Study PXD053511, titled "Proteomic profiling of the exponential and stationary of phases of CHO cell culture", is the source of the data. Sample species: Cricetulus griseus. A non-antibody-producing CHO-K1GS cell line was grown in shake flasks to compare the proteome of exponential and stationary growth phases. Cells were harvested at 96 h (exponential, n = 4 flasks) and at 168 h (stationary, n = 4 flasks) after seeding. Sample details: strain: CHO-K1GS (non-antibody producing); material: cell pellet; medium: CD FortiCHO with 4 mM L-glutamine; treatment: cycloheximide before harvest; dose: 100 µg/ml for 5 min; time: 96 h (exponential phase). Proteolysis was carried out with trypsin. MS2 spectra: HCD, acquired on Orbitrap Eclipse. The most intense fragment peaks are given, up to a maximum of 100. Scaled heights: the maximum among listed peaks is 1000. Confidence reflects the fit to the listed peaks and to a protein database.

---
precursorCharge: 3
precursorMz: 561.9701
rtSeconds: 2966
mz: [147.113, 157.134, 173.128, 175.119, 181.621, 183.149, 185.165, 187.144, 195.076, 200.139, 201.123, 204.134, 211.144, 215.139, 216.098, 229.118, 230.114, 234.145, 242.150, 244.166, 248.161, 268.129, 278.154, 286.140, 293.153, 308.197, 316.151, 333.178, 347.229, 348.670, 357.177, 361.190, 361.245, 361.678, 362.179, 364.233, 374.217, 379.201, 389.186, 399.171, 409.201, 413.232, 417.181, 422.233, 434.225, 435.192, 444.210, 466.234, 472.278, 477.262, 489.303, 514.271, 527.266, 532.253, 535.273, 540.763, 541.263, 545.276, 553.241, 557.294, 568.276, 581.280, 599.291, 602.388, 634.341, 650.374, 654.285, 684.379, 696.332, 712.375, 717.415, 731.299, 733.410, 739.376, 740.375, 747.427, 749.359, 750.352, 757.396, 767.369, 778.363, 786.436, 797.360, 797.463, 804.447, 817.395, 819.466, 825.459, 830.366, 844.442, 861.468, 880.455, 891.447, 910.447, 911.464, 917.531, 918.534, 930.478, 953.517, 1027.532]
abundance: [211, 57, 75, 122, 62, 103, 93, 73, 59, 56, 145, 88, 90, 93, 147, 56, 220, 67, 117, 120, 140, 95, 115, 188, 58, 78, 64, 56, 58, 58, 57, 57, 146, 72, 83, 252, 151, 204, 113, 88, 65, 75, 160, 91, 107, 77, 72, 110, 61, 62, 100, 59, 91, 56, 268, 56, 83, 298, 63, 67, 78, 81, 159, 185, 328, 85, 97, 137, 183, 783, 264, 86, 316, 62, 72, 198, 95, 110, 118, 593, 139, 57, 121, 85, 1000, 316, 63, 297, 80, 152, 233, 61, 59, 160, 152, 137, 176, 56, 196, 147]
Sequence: LTHSEQALSDLQLTK
Estimated probability: 0.99
Monoisotopic mass: 1682.8839 Da; Precursor mass error: +2.7 ppm; Matched intensity: 27%; Backbone bonds with an ion: 11 of 14; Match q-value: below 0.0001
Peak assignments: 147.113 y1 | 187.144 a2 | 215.139 b2 | 248.161 y2 | 316.151 int. LSD | 348.670 b6(2+) | 357.177 int. DLQ | 361.245 y3 | 444.210 int. SDLQ | 472.278 y4-NH3 | 489.303 y4 | 568.276 b5 | 602.388 y5 | 696.332 b6 | 717.415 y6 | 739.376 a7 | 749.359 b7-H2O | 767.369 b7 | 786.436 y7-H2O | 804.447 y7 | 880.455 b8 | 917.531 y8